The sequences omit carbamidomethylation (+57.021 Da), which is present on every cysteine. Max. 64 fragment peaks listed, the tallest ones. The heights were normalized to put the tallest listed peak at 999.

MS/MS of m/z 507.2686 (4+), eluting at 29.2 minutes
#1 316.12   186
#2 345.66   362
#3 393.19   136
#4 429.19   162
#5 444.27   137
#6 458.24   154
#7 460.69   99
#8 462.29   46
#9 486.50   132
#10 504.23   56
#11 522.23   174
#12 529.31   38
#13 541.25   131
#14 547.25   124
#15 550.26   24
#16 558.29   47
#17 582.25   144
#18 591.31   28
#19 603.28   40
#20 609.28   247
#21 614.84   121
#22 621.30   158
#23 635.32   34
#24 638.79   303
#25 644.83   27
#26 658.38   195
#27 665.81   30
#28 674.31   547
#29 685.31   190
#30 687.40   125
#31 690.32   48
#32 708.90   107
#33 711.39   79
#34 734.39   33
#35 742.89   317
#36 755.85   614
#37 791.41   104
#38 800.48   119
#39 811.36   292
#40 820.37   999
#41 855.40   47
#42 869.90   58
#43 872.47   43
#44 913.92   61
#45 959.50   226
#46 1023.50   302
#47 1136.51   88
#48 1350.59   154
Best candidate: LDEAIPVKHPAGIYEAM(+15.99)R [0.99]
Mods: oxidation on M17; Chemical formula: C90H144N24O27S; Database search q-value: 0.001; Measured neutral mass: 2025.045 Da; Order taken from the database: L1-A4, P6-V7, K8-H9, P10-A11, A16-R18
Fragment ions: 393.19 y3; 522.23 y4; 685.31 y5; 855.40 y7; 1023.50 y9; 644.83 y11²⁺; 742.89 y13²⁺; 429.19 b4; 614.84 b12²⁺; 504.23 y4-H2O; 621.30 y5-CH4SO; 791.41 y7-CH4SO; 959.50 y9-CH4SO; 734.39 y13-NH3²⁺

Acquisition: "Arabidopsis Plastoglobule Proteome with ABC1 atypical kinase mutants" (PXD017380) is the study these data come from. Taxon: Arabidopsis thaliana. Experimental condition: strain: Col-0; time: 2.5 weeks growth; medium: soil, 16 hour photoperiod. Cleavage enzyme: trypsin. MS used: Q Exactive.